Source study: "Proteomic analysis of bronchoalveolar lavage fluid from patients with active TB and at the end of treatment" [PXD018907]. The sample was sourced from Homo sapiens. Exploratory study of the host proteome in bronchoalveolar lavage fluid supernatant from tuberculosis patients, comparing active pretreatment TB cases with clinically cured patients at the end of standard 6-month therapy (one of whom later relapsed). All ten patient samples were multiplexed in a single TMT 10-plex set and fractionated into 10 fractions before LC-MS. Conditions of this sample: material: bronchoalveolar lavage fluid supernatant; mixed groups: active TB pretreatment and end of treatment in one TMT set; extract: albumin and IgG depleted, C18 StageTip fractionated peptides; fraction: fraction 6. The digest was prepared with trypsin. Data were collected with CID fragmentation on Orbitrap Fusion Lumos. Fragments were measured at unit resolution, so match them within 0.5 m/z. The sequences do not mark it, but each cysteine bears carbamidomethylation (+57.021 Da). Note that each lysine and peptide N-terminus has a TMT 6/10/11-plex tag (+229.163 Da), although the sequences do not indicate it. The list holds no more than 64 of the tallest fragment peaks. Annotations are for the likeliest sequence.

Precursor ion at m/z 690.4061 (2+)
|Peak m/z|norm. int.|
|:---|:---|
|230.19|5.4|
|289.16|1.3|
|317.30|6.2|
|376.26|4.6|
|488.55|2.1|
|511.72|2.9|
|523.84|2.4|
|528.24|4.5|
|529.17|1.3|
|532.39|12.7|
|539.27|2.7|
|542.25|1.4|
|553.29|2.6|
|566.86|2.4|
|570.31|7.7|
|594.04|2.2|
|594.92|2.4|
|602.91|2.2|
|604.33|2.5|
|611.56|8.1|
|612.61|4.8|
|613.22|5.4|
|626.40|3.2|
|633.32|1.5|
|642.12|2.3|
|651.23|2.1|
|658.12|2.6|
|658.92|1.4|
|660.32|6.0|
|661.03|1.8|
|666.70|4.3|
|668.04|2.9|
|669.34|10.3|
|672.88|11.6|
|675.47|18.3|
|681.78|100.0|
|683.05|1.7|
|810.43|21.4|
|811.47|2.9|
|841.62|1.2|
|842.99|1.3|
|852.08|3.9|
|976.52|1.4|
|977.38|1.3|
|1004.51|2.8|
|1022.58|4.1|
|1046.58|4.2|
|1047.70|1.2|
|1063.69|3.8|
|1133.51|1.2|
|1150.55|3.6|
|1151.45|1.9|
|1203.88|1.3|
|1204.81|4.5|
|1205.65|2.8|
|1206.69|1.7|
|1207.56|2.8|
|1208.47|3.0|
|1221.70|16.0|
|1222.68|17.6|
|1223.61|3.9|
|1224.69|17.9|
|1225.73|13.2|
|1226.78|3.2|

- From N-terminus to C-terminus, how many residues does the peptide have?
  8 residues.

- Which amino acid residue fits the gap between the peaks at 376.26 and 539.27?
  A difference of 163.01 is observed; it matches tyrosine (Y), residue mass 163.06.

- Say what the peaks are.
  376.26	y1 +K
539.27	y2 +Y
626.40	y3 +S
810.43	y5 +PS
1063.69	y7 +PR
532.39	y7^2+
317.30	b1 +S
570.31	b3 +PR
1004.51	b7
1046.58	y7-17
553.29	b3-17
681.78	prec-18^2+
811.47	y5 isotope
1047.70	y7-17 isotope

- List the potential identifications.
  SPRPSSYK - very likely

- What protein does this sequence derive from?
  Plasminogen (PLG, P00747), residues 627 to 634.